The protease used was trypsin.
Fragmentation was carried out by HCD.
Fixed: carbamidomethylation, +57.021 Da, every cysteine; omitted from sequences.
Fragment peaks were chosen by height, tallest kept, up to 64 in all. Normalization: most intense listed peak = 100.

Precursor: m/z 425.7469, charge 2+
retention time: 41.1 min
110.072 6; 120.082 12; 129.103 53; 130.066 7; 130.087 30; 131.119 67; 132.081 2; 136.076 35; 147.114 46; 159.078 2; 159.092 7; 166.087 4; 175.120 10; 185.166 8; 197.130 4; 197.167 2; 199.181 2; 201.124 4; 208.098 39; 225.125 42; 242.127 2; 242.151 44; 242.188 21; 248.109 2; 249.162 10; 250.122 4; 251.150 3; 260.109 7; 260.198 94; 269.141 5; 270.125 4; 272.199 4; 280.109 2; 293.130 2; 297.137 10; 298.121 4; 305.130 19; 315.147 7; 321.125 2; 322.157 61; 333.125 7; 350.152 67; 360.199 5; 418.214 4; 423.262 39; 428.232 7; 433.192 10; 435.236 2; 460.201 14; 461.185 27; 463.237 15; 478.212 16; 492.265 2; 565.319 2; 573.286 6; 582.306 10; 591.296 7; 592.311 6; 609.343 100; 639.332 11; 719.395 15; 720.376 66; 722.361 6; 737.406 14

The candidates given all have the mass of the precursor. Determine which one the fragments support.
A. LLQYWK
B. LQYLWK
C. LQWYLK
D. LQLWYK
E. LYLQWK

C
Count the b and y ions that match: 2 for A, 4 for B, 8 for C, 4 for D and 2 for E.

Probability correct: 99%
Peak annotations:
- y1-18, 129.10
- y1-17, 130.09
- imm. Y, 136.08
- y1, 147.11
- imm. W, 159.09
- b2-17, 225.13
- b2, 242.15
- y2-18, 242.19
- y2, 260.20
- QW internal, 315.15
- WY-28 internal, 322.16
- WY internal, 350.15
- y3, 423.26
- b3, 428.23
- WYL internal, 463.24
- QWY internal, 478.21
- b4-18, 573.29
- b4, 591.30
- y4-17, 592.31
- y4, 609.34
- y5-17, 720.38
- y5, 737.41